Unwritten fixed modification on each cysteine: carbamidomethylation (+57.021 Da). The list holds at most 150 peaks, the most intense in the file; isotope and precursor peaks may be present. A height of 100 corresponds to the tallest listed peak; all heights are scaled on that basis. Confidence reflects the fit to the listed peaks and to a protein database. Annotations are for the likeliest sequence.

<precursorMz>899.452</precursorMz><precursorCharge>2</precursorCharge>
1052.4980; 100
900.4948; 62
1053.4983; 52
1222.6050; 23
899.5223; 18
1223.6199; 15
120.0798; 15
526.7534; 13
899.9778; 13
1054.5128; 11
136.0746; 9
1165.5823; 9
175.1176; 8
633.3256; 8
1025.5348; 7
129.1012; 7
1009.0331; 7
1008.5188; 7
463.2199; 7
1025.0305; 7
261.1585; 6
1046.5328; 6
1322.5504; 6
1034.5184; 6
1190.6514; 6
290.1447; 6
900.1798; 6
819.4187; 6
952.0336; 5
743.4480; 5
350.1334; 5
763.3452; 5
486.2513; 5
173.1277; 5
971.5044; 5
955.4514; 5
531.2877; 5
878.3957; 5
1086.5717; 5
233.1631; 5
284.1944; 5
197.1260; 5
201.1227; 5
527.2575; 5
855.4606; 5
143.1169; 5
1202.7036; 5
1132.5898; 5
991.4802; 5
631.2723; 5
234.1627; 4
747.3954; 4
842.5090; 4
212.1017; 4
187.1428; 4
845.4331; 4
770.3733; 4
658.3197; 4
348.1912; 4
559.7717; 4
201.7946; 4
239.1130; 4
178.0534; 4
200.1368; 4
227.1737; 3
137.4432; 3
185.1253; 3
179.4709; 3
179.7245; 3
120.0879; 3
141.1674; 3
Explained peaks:
Imm-F: 120.0798
y1: 175.1176
NP internal: 212.1017
a2: 233.1631
b2: 261.1585
IGL internal: 284.1944
y2: 290.1447
b3: 348.1912
FSD internal: 350.1334
b4: 463.2199
y9++: 526.7534
y9++ iso1: 527.2575
y5: 631.2723
b6: 633.3256
y8: 955.4514
y9: 1052.4980
y9 iso1: 1053.4983
y10: 1165.5823
y11: 1222.6050
First choice: LFSDIGLPPINPEDDR (very high, 99%)
Neutral mass: 1796.889 Da

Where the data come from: Cleavage enzyme: trypsin. Instrument: LTQ Orbitrap Elite (fragmentation by HCD).